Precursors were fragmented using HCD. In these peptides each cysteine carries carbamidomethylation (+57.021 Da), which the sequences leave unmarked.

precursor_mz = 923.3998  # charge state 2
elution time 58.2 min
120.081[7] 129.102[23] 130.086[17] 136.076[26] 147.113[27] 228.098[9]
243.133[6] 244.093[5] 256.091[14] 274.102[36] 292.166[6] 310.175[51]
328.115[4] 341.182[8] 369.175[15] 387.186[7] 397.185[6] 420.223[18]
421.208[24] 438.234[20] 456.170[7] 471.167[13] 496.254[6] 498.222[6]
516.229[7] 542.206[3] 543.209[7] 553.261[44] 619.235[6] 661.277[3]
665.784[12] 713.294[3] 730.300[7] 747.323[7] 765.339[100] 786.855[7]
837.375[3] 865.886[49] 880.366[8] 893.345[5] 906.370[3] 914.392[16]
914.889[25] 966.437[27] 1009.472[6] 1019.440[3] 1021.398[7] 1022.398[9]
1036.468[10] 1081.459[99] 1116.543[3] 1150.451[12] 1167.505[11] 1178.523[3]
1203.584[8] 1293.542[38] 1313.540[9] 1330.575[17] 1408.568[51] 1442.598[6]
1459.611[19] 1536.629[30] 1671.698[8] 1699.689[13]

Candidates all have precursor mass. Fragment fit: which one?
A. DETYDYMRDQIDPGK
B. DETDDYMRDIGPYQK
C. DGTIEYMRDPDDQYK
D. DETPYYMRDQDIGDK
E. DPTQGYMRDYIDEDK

C, which is DGTIEYMRDPDDQYK. Tally of matched b and y ions: 3 for A, 5 for B, 24 for C, 3 for D and 3 for E.

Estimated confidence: firm
Peak labels: 147.11 y1 +K, 310.18 y2 +Y, 438.23 y3 +Q, 553.26 y4 +D, 765.34 y6 +PD, 880.37 y7 +D, 1036.47 y8 +R, 1167.51 y9 +M, 1330.58 y10 +Y, 665.78 y10 2+, 1459.61 y11 +E, 786.86 y12 2+ +I, 837.38 y13 2+ +T, 865.89 y14 2+ +G, 274.10 b3 +DGT, 387.19 b4 +I, 516.23 b5 +E, 966.44 b8 +YMR, 1081.46 b9 +D, 1178.52 b10 +P, 1293.54 b11 +D, 1408.57 b12 +D, 1536.63 b13 +Q, 1699.69 b14 +Y, 129.10 y1-H2O, 130.09 y1-NH3, 292.17 y2-H2O, 420.22 y3-H2O, 421.21 y3-NH3, 747.32 y6-H2O, 1019.44 y8-NH3, 1313.54 y10-NH3, 1442.60 y11-NH3, 256.09 b3-H2O, 369.18 b4-H2O, 498.22 b5-H2O, 661.28 b6-H2O, 1671.70 a14, 914.39 precursor-H2O 2+, 914.89 precursor-NH3 2+, 243.13 int. IE, 244.09 int. DQ, 328.12 int. DPD, 456.17 int. PDDQ, 619.24 int. PDDQY, 136.08 imm Y